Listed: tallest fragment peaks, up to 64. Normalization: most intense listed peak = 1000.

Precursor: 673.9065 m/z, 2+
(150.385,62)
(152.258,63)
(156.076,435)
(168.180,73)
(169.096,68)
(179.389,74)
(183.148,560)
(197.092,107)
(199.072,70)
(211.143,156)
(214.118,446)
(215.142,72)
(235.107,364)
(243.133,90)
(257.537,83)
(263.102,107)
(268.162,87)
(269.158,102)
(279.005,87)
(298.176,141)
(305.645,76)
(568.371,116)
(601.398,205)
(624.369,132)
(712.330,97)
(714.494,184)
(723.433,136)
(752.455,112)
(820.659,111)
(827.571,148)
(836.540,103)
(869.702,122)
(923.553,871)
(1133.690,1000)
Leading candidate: VNPLSLVEIILH
Assignment confidence: very high
Modified residues: none | Formula: C63H107N15O17 | Matched intensity: 63% | Protein: 26S proteasome non-ATPase regulatory subunit 13 (PSMD13, Q9UNM6) | Species: Homo sapiens | Neutral mass: 1345.798 Da | Order taken from the database: V1-N2, P3-L4, S5-L6, E8-I10
Assigned peaks: 156.076 [y(1)], 183.148 [PL-CO internal], 197.092 [b(2)-NH3], 211.143 [PL internal], 214.118 [b(2)], 243.133 [EI internal], 269.158 [y(2)], 298.176 [PLS internal], 624.369 [b(6)], 723.433 [b(7)], 923.553 [y(8)], 1133.690 [y(10)]

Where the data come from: Material from Homo sapiens was analysed. Sample conditions: strain: HCT116; material: cells; treatment: doxorubicin and biotin; dose: doxorubicin 1 µM; biotin 50 µM; time: 24 h; medium: McCoy's 5A with dialyzed FBS; extract: streptavidin enrichment of biotinylated proteins. Proteins were proteolysed with trypsin. Acquired on Q Exactive. Peaks come from MaxQuant's processed lists, in which most multiply charged fragments are given as 1+.